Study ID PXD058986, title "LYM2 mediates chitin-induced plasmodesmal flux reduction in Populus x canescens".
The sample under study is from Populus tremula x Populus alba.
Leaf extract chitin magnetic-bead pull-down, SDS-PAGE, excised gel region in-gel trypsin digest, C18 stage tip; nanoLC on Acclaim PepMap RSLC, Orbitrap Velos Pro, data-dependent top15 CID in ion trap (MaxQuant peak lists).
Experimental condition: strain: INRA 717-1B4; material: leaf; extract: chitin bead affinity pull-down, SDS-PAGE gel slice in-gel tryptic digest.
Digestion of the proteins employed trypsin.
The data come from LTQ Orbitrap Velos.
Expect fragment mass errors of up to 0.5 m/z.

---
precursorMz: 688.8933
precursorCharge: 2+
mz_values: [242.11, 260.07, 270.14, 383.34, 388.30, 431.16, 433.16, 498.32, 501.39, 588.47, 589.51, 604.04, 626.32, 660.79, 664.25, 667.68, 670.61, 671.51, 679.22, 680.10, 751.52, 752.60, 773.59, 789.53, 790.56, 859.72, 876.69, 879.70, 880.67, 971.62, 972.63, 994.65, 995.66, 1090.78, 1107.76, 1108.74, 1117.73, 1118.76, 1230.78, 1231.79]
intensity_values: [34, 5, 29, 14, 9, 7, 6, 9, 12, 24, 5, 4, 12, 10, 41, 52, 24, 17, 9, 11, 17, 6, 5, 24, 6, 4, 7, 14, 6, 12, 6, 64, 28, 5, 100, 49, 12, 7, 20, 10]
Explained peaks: 270.14 is b2, 383.34 is b3, 388.30 is y3, 498.32 is b4, 501.39 is y4, 588.47 is y5, 589.51 is y5 iso1, 626.32 is b5, 680.10 is p-H2O²⁺, 751.52 is y6, 752.60 is y6 iso1, 789.53 is b6, 790.56 is b6 iso1, 876.69 is b7, 879.70 is y7, 880.67 is y7 iso1, 971.62 is b8-H2O, 994.65 is y8, 995.66 is y8 iso1, 1090.78 is y9-NH3, 1107.76 is y9, 1108.74 is y9 iso1, 1117.73 is b9, 1118.76 is b9 iso1, 1230.78 is b10, 1231.79 is b10 iso1
Best match: [+57.0215]-VLIDQYSLQIK (confidence 65%); or another sequence or form (confidence 35%)
Observed mass: 1375.772 Da